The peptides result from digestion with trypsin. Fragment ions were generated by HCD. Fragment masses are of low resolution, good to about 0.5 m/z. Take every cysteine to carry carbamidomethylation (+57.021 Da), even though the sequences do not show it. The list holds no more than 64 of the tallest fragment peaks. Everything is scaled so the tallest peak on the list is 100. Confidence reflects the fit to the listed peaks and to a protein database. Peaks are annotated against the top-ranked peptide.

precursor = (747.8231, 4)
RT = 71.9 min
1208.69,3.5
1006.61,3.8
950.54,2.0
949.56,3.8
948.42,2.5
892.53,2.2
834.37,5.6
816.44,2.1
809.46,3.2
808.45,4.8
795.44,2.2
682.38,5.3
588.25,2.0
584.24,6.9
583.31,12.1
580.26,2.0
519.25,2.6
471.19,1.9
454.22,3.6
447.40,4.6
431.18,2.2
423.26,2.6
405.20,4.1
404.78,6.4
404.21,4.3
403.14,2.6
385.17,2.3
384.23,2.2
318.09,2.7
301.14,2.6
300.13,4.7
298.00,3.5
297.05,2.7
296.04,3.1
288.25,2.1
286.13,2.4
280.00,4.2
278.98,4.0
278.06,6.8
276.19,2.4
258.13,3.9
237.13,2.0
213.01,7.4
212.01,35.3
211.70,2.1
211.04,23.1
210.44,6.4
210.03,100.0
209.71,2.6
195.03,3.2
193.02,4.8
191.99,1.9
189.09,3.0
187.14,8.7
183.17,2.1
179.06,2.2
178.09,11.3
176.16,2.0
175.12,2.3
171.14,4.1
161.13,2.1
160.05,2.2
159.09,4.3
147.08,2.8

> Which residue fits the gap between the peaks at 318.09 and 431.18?
Measured gap 113.09 versus residue mass 113.08: a match to leucine or isoleucine (L/I).

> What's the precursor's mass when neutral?
It comes to 2987.263 Da, via (m/z − 1.00728) × 4.

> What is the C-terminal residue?
Lysine [K].

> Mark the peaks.
147.08  y1
171.14  b2-H2O
189.09  b2
212.01  y3²⁺
276.19  y2
300.13  b3-H2O
318.09  b3
423.26  y3
431.18  b4
583.31  y4
682.38  y5
795.44  y6
816.44  b8-H2O
834.37  b8
892.53  y7
949.56  y8
950.54  y8+i
1006.61  y9
1208.69  y11

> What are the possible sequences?
STELCAGDLAGGTDSCQGDSGGPLVCFEK, 0.99